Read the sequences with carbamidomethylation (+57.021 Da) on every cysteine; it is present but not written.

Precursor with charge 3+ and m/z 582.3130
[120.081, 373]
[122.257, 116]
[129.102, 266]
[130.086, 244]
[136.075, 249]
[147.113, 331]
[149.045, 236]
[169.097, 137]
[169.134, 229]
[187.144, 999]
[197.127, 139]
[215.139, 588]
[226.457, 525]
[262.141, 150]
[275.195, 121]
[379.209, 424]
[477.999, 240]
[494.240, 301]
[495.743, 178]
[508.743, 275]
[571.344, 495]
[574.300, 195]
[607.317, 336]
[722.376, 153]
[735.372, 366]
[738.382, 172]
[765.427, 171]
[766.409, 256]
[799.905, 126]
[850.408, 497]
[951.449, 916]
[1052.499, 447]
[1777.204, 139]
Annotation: 187.14 is a2+, 215.14 is b2+, 571.34 is y5+, 147.11 is y1+, 129.10 is y1-H2O+, 130.09 is y1-NH3+, 738.38 is b7+, 765.43 is y7+, 722.38 is y13++, 262.14 is y2+, 197.13 is b2-H2O+, 799.91 is b15++
Call: TLSHGIEELGHPLVDK, highly likely
Theoretical neutral mass: 1743.9155 Da; Matched intensity: 37%; Bond coverage: 7 of 15; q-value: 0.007; Observed mass: 1743.917 Da
Further peaks fit a co-eluting peptide: LTTDQLDGFR, 2+, precursor 583.30. Ions: 379.21 is y3+, 607.32 is y5+, 850.41 is y7+, 951.45 is y8+, 1052.50 is y9+

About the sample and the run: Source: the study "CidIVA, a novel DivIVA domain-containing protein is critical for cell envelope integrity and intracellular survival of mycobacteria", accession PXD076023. Recorded for this sample: organism: Mycobacterium smegmatis; material: cell lysate immunoprecipitate; treatment: anti-FLAG pull-down; time: 12 h growth. Digestion protease: trypsin. Instrument: orbitrap (fragmentation by HCD).